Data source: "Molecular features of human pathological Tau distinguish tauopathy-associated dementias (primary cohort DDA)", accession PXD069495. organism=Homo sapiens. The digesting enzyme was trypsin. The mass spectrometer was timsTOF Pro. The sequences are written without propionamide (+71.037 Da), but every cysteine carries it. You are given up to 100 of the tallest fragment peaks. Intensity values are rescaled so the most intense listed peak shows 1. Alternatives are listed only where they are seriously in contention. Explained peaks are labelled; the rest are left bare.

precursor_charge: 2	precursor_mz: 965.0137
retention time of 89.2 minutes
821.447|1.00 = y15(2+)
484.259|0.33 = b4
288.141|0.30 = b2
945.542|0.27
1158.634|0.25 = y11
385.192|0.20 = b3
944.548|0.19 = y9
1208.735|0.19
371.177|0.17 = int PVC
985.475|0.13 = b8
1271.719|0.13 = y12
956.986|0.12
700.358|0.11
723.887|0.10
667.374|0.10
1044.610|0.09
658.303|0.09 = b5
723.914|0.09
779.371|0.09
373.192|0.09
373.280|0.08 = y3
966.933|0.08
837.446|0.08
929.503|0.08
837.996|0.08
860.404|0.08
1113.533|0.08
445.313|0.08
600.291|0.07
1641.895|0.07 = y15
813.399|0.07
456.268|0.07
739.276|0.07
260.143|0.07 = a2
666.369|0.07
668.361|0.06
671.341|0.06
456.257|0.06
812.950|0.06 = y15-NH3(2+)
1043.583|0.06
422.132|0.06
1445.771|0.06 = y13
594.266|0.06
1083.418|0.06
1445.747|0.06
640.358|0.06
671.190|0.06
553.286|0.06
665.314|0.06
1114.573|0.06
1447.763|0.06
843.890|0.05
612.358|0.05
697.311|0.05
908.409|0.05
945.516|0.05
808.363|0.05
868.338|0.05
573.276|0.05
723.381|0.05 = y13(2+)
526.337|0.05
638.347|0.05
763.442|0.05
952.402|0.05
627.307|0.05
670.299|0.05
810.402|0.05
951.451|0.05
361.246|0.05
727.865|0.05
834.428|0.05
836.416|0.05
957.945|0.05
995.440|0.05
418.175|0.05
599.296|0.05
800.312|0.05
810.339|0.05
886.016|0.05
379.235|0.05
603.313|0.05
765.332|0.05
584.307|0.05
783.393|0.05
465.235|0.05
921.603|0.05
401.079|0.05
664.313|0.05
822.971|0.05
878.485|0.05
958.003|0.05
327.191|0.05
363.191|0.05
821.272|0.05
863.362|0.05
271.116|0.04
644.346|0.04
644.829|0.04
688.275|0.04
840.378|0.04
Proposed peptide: CLPVCIDVGTDNIALLK - 0.90
Modifications: only the fixed ones
Molecular formula: C84H145N21O26S2
Monoisotopic mass: 1928.0111 Da
Error: +0.9 ppm
From protein: NAD-dependent malic enzyme, mitochondrial (ME2, P23368)
Taxon: Homo sapiens
Observed mass: 1928.013 Da
Order not shown by the fragments: C1-L2, D7-V8, G9-A14, L15-K17